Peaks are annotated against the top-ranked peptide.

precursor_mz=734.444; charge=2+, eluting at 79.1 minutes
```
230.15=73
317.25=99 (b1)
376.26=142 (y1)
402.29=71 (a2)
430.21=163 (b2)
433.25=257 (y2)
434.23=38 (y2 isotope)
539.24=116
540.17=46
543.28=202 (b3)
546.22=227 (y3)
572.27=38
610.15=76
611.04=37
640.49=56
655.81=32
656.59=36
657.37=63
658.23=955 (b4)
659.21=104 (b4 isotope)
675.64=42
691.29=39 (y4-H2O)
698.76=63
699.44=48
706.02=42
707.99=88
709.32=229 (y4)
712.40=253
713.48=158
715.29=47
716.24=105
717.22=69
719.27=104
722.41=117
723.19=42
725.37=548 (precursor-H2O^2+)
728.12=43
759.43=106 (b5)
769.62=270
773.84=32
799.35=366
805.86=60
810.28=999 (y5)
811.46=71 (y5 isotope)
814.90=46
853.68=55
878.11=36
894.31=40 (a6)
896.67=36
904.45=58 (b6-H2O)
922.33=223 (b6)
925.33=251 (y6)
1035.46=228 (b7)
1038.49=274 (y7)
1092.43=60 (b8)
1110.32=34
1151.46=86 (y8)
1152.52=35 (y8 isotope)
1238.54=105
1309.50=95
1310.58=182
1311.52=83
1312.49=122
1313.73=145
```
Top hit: [TMT6plex]-SILDTYLGK[TMT6plex], 99%
Modified residues: a TMT 6/10/11-plex tag on the N-terminus and a TMT 6/10/11-plex tag on K9
Formula: C62[13C]8H116N12[15N]2O19
Theoretical neutral mass: 1466.8750 Da
Backbone bonds with an ion: 8 of 8
Cleavage: one end was not made by the enzyme
Residues the ladder does not order: none

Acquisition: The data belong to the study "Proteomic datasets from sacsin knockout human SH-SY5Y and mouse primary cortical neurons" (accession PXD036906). The biological source of the sample is Mus musculus. The protease here was trypsin. Note that fragmentation was by CID. Fragments were measured at unit resolution, so match them within 0.5 m/z.